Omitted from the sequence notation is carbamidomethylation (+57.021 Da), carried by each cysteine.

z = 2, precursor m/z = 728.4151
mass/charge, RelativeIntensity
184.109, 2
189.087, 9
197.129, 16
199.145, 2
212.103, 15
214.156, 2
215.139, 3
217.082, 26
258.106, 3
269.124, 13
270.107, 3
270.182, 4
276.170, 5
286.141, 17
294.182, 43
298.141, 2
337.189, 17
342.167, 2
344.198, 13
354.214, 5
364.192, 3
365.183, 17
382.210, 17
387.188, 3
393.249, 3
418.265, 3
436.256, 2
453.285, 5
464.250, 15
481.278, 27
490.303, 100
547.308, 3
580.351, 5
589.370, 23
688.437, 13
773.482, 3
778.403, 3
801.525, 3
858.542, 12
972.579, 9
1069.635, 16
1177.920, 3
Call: AVDTPNGLVVPVFK
ID confidence: 99%
Modifications: none
Formula: C68H110N16O19
Calculated monoisotopic mass: 1454.8133 Da
Share of listed intensity explained: 80%
Backbone bonds with an ion: 10 of 13
Observed mass: 1454.816 Da
Peptide ends: one end was not made by the enzyme
Order not fixed by the main ion series: A1-D3, F13-K14
Peak annotations: 184.109 [PN-CO internal]; 189.087 [DT-CO internal]; 197.129 [VP internal]; 199.145 [VV internal]; 212.103 [PN internal]; 217.082 [DT internal]; 269.124 [PNG internal]; 270.182 [GLV internal]; 276.170 [y_2-H2O+]; 286.141 [b_3+]; 294.182 [y_2+]; 344.198 [PVF internal]; 382.210 [PNGL internal]; 387.188 [b_4+]; 393.249 [y_3+]; 481.278 [PNGLV internal]; 490.303 [y_4+]; 589.370 [y_5+]; 688.437 [y_6+]; 801.525 [y_7+]; 858.542 [y_8+]; 972.579 [y_9+]; 1069.635 [y_10+]

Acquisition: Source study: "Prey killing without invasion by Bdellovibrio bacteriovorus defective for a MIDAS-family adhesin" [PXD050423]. Sample details: organism: Escherichia coli prey with Bdellovibrio bacteriovorus predator; strain: B. bacteriovorus HD100 Δbd0875 on E. coli S17-1; material: empty bdelloplasts enriched by Percoll gradient; genotype: predator deletion of bd0875 (MIDAS adhesin). Proteins were proteolysed with trypsin. The fragmentation method was HCD, and the measurements were made on Q Exactive.